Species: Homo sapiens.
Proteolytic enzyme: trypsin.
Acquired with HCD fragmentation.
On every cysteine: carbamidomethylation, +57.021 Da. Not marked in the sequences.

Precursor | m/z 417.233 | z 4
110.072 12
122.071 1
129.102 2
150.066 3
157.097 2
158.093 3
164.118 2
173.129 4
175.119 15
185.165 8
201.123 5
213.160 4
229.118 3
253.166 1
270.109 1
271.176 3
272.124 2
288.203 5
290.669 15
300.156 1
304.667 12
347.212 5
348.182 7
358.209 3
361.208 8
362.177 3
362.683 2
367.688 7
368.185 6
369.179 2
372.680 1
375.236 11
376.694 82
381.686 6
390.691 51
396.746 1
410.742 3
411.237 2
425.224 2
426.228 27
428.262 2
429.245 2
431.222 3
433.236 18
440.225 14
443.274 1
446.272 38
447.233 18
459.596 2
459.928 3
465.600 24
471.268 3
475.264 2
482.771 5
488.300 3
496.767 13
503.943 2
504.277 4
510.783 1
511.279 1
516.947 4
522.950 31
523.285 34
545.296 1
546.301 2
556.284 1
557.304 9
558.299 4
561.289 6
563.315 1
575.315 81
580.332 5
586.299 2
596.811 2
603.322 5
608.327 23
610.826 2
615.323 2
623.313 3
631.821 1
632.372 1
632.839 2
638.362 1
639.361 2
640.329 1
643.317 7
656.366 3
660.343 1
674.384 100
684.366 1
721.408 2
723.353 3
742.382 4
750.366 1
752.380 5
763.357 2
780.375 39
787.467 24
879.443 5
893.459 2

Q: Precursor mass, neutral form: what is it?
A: In daltons, 1664.903, from (m/z − 1.00728) × 4.

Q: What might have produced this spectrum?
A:
#1 VGDLRNSHIVEASIR, almost certain, 99%

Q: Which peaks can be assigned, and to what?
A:
* 110.072 = immonium H
* 129.102 = a2
* 157.097 = b2
* 158.093 = y1-NH3
* 173.129 = int SI-CO
* 175.119 = y1
* 185.165 = int IV-CO
* 201.123 = int SI
* 213.160 = int IV
* 229.118 = int DL
* 271.176 = y2-NH3
* 272.124 = b3
* 288.203 = y2
* 300.156 = int VEA
* 358.209 = y3-NH3
* 375.236 = y3
* 428.262 = y4-H2O
* 429.245 = y4-NH3
* 440.225 = b8++
* 446.272 = y4
* 465.600 = y12+++
* 471.268 = int LRNS
* 496.767 = b9++
* 503.943 = y13+++
* 522.950 = y14+++
* 523.285 = y14+++ 13C
* 546.301 = b10++
* 557.304 = y5-H2O
* 575.315 = y5
* 610.826 = b11++
* 632.839 = y11-NH3++
* 674.384 = y6
* 742.382 = b7
* 787.467 = y7
* 879.443 = b8